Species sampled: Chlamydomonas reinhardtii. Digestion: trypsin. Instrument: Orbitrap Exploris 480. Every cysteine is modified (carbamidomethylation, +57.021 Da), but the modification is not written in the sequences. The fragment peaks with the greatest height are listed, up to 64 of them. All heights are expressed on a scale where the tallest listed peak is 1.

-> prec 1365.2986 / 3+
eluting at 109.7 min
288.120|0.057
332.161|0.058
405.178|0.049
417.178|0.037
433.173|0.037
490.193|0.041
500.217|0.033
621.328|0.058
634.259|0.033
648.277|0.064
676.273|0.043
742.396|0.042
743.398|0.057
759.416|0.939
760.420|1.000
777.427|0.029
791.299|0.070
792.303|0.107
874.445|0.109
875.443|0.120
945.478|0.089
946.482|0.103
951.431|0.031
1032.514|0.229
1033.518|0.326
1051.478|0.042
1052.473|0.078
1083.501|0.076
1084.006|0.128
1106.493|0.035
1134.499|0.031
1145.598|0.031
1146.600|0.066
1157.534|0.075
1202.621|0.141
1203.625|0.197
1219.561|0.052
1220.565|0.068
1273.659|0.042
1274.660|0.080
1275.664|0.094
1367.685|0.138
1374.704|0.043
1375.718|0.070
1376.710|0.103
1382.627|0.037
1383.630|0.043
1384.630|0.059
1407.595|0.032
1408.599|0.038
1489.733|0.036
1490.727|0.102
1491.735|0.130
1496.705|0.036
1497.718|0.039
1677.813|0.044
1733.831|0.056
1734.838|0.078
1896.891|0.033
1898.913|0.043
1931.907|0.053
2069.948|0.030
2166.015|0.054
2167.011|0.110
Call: FLGPFSEGDTPAYLTGEFPGDYGWDTAGLSADPE[Dehydrated]TFKR (very low, 25%) or FLGPFSEGDTPAYLTGEFPGDYGWDTAGLSADPET[Dehydrated]FKR (very low, 10%)
The fragments leave the site open.
Observed mass: 4092.874 Da
Interpreted peaks, assuming the first: 288.120 internal TGE; 332.161 internal PFS; 417.178 internal FPGD; 433.173 internal PGDY; 490.193 internal PGDYG; 676.273 internal PGDYGW; 742.396 y6-NH3; 759.416 y6; 874.445 y7; 875.443 y7 13C; 945.478 y8; 946.482 y8 13C; 1032.514 y9; 1051.478 b10; 1145.598 y10; 1202.621 y11; 1203.625 y11 13C; 1219.561 b12; 1220.565 b12 13C; 1273.659 y12; 1374.704 y13; 1375.718 y13 13C; 1376.710 y13 13C2; 1382.627 b13; 1383.630 b13 13C; 1384.630 b13 13C2; 1489.733 y14